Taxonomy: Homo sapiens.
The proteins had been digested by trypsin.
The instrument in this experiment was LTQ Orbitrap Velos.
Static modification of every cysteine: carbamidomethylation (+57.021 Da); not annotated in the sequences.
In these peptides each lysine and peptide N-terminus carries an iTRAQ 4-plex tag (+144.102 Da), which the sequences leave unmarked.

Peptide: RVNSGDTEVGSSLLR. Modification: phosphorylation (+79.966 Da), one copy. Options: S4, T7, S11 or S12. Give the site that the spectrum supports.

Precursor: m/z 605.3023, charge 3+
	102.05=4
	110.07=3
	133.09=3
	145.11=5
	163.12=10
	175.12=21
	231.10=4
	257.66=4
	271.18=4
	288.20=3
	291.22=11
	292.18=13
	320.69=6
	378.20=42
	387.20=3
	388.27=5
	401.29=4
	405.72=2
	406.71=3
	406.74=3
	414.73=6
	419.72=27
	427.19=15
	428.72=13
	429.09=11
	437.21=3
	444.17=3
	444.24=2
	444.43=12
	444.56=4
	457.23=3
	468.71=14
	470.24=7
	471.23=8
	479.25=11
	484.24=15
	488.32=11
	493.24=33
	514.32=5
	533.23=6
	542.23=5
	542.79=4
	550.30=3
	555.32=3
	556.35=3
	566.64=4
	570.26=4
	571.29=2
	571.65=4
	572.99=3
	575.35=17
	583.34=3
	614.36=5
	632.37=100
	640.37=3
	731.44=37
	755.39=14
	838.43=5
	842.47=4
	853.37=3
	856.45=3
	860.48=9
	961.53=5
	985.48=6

Site = S4; peptide = RVNS[Phospho]GDTEVGSSLLR. There is a fit between b6^2 at 427.19, b6 at 853.37 and y9 at 961.53 and S4, and none between b6^2 at 427.19, b6 at 853.37 and y9 at 961.53 and T7. Checked against y5 at 575.35, y6 at 632.37 and y7 at 731.44: S4 fits, no fit for S11. A modification at S4 accounts for y5 at 575.35, y6 at 632.37 and y7 at 731.44, whereas one at S12 does not.

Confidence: 0.99
Assigned peaks: 175.12 y1; 288.20 y2; 401.29 y3; 488.32 y4; 575.35 y5; 632.37 y6; 731.44 y7; 860.48 y8; 961.53 y9; 514.32 b3; 257.66 b3^2; 853.37 b6; 427.19 b6^2; 542.23 b8^2; 271.18 y2-17; 614.36 y6-18; 842.47 y8-18; 583.34 b4-98; 292.18 b4-98^2; 640.37 b5-98; 320.69 b5-98^2; 755.39 b6-98; 378.20 b6-98^2; 856.45 b7-98; 428.72 b7-98^2; 468.71 b7-18^2; 985.48 b8-98; 493.24 b8-98^2; 533.23 b8-18^2; 571.29 b10-98^2; 231.10 internal-TE; 102.05 imm. E; 145.11 tag ion